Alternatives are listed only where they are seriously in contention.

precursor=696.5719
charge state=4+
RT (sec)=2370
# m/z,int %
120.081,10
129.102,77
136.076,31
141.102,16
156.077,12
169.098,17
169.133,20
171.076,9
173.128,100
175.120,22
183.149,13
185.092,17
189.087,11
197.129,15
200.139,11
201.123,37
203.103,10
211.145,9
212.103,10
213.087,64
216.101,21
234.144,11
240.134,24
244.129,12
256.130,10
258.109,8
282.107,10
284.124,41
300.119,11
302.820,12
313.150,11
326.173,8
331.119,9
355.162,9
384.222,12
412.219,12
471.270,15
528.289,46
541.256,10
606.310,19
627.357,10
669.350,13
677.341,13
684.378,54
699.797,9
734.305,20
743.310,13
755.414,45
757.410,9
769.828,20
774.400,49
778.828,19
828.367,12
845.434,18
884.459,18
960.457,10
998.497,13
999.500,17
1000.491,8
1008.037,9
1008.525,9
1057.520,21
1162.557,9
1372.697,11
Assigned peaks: 234.144 y2 +KS; 606.310 y6; 677.341 y7 +A; 774.400 y8 +P; 845.434 y9 +A; 960.457 y10 +D; 1057.520 y11 +P; 189.087 b2 +ST; 699.797 b15++; 743.310 b16++ +S; 778.828 b17++ +A; 828.367 b18++ +V; 171.076 b2-H2O; 258.109 b3-H2O; 734.305 b16-H2O++; 769.828 b17-H2O++; 212.103 int(GPG); 240.134 int(APA); 244.129 int(SGV); 256.130 int(PAS); 284.124 int(APD); 313.150 int(PASG); 355.162 int(APDA); 412.219 int(PASGV); 136.076 immonium Y
Possible identities:
#1 STSSAAGHYHMGPGGSAVAPDAPASGVEKS, fairly confident
Mods: none
Calculated monoisotopic mass: 2782.2617 Da
Precursor error: -1.1 ppm
Bond coverage: 12 of 29

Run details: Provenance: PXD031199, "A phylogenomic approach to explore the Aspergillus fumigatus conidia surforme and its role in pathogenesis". Recorded for this sample: material: conidial surface peptides (trypsin shaving); medium: potato dextrose agar. Proteins were proteolysed with trypsin. Instrument | Q Exactive HF.